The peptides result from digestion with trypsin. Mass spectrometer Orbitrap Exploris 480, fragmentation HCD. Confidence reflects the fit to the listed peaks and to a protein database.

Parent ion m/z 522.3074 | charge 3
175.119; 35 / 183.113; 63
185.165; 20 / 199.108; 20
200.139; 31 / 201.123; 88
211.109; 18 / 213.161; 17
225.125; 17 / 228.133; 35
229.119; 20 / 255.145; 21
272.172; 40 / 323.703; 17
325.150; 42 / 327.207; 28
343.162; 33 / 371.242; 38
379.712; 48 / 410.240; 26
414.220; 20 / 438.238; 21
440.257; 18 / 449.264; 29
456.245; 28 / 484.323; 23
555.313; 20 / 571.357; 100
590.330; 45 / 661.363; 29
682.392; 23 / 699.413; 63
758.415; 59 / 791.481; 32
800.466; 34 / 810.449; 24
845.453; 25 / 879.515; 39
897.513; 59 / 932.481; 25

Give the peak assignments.
ion	m/z
y1 +R	175.119
y2 +P	272.172
y3 +V	371.242
y4 +I	484.323
y5 +S	571.357
y6 +Q	699.413
y7 +T	800.466
y8 +P	897.513
y8^2	449.264
b2 +EV	229.119
b3 +N	343.162
b4 +I	456.245
b5 +V	555.313
y2-NH3	255.145
y6-NH3	682.392
y8-H2O	879.515
y8-H2O^2	440.257
b2-H2O	211.109
b3-H2O	325.150
b4-H2O	438.238
a2	201.123
internal IV-CO	185.165
internal PT	199.108
internal NI-CO	200.139
internal IV	213.161
internal NI	228.133

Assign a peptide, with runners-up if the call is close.
EVNIVLPTQSIVPR
How sure: firm

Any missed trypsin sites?
None were missed.